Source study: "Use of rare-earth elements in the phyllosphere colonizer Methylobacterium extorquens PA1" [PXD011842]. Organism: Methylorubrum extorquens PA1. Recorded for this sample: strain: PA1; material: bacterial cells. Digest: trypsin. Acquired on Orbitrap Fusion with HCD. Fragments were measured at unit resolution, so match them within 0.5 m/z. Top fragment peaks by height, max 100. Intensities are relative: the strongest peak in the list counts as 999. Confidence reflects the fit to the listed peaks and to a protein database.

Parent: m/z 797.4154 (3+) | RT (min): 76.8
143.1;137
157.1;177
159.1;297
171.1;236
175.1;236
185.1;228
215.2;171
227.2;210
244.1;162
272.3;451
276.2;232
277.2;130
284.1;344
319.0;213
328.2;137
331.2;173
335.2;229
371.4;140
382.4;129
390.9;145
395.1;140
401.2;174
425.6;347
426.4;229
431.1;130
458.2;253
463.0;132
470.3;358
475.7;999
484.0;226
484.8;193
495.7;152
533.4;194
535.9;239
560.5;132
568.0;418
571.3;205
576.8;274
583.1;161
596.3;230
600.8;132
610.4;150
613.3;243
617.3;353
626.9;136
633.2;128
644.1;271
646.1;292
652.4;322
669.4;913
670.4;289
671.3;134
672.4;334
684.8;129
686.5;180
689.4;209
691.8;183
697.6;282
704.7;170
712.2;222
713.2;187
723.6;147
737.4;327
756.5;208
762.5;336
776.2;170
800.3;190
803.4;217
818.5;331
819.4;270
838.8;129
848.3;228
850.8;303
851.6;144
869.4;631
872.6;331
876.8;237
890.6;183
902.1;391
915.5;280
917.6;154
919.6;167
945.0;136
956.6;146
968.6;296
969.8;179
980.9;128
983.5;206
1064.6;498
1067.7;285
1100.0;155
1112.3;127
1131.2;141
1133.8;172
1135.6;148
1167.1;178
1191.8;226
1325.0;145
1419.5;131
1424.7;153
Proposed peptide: DVRVPGILVDC[+57.0215]VVVAEPEMHR, 0.99
Elemental formula: C103H172N30O31S2; Calculated monoisotopic mass: 2389.2246 Da; Precursor mass error: -0.1 ppm; Intensity explained: 23%; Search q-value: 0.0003
Interpreted peaks:
- y1, 175.1
- b2, 215.2
- b5(2+), 284.1
- b3, 371.4
- b4, 470.3
- y5, 669.4
- y5 M+1, 670.4
- b13(2+), 712.2
- b7, 737.4
- b8, 850.8
- b8 M+1, 851.6
- y7, 869.4
- y8, 968.6
- y8 M+1, 969.8
- b10, 1064.6
- y9, 1067.7